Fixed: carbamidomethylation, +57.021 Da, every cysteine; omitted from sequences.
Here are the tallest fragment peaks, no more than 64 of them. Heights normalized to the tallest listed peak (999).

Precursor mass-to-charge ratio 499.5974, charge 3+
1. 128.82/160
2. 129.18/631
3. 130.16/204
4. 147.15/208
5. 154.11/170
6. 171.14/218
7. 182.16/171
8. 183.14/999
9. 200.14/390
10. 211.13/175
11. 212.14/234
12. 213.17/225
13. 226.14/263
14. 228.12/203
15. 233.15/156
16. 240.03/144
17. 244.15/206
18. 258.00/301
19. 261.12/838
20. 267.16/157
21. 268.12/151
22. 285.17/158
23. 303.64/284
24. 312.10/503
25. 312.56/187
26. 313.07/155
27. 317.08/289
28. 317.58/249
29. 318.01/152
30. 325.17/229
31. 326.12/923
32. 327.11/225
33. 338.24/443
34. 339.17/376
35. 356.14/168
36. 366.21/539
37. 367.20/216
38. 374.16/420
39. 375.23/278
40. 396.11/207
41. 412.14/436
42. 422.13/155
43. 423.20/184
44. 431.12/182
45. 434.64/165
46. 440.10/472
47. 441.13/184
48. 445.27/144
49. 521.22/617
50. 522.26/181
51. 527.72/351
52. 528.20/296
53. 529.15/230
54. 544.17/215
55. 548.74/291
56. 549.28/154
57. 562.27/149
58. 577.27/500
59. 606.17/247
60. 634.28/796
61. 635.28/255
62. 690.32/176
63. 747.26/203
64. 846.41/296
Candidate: EPM(+15.99)ASEAIHALALK - 90%
Theoretical neutral mass: 1495.7705 Da; Error: -0.1 ppm; Share of listed intensity explained: 12%; Cleavages seen: 5 of 13; Source protein: BolA-like protein (Tery_0678, Q118F9); Position in protein: 58-71; Species: Trichodesmium erythraeum; Stretches of unproven order: E1-M3, S5-I8, H9-A10, L11-L13
Fragment ions:
m/z 129.18: y1-H2O
m/z 147.15: y1
m/z 356.14: b3-H2O
m/z 374.16: b3
m/z 423.20: b8(2+)
m/z 445.27: b4
m/z 527.72: b10(2+)
m/z 562.27: y11(2+)

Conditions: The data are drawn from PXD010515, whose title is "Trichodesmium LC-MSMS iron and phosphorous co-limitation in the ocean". Sample organism: Trichodesmium erythraeum IMS101. Sample details: strain: IMS101. Proteins were digested with trypsin. Data were collected on Orbitrap Fusion. Fragment m/z values are accurate only to about 0.5.